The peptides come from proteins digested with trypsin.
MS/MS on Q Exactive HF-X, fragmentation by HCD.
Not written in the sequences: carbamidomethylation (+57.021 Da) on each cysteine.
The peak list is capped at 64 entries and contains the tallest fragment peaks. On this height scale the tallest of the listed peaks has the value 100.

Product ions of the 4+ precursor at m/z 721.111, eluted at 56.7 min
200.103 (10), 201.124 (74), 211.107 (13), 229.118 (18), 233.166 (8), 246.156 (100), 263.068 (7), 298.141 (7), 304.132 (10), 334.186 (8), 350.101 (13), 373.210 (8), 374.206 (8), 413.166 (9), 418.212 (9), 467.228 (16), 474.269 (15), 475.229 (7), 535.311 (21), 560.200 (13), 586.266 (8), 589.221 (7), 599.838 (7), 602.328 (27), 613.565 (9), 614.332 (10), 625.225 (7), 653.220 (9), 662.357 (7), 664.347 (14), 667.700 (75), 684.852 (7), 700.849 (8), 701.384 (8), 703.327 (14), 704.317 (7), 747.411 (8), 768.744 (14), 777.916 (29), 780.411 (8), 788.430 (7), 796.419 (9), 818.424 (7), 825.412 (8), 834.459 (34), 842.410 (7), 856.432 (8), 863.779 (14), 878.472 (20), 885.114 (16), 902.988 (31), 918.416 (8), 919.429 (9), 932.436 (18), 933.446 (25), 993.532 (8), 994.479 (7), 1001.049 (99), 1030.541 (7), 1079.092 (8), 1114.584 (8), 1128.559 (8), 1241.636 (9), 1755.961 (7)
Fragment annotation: y2 +AR at 246.16 | y4 +LD at 474.27 | y9++ at 535.31 | y10++ +E at 599.84 | y11++ +E at 664.35 | y13++ +NI at 777.92 | y14++ +I at 834.46 | y15++ +H at 902.99 | y15+++ at 602.33 | y17++ +PV at 1001.05 | y17+++ at 667.70 | y19++ +GV at 1079.09 | y20+++ +M(+15.99) at 768.74 | y23+++ +SDM(+15.99) at 885.11 | b2 +EV at 229.12 | b2-H2O at 211.11 | b3-H2O at 298.14 | b4-H2O at 413.17 | b5-H2O at 560.20 | a2 at 201.12 | internal DM(+15.99) at 263.07 | internal M(+15.99)GV at 304.13 | internal PVH at 334.19 | internal SDM(+15.99) at 350.10
First choice: EVSDM(+15.99)M(+15.99)GVPVHINIEEVRKPDLDAR
Conf.: high
Modified residues: oxidation on M5 and oxidation on M6
Chemical formula: C121H201N35O42S2
Monoisotopic mass: 2880.4110 Da
Order not fixed by the main ion series: E1-V2, S3-M5, G7-V8, P9-V10, N13-I14, V17-D21, L22-D23, A24-R25